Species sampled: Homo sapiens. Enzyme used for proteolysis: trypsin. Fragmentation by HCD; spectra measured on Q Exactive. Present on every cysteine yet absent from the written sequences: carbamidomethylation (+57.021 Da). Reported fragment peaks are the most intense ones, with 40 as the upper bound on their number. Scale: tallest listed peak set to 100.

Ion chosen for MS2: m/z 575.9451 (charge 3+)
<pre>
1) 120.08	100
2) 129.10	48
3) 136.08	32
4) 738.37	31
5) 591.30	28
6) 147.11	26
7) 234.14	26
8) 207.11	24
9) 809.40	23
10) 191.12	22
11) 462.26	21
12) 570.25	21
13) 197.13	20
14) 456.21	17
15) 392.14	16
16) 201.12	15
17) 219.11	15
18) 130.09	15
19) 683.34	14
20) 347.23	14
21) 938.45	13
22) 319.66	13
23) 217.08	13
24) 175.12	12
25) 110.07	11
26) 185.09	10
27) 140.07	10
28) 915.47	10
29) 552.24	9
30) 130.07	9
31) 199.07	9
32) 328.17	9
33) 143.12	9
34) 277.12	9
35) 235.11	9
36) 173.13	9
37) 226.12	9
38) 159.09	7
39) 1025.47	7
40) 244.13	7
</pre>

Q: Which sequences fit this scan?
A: ETDKNISEAFEDLSK, high, 99%

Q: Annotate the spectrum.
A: 120.08 -> F immonium | 129.10 -> y1-18 | 130.09 -> y1-17 | 147.11 -> y1 | 173.13 -> internal IS-28 | 191.12 -> internal AF-28 | 199.07 -> internal TD-18 | 201.12 -> internal IS | 217.08 -> internal TD | 219.11 -> internal AF | 234.14 -> y2 | 244.13 -> internal DK | 277.12 -> internal FE | 347.23 -> y3 | 392.14 -> internal FED | 456.21 -> b4-18 | 462.26 -> y4 | 570.25 -> b5-18 | 591.30 -> y5 | 683.34 -> b6-18 | 738.37 -> y6 | 809.40 -> y7 | 938.45 -> y8

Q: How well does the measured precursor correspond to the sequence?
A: By calculation the m/z is 575.9441, which means an error of +1.7 ppm.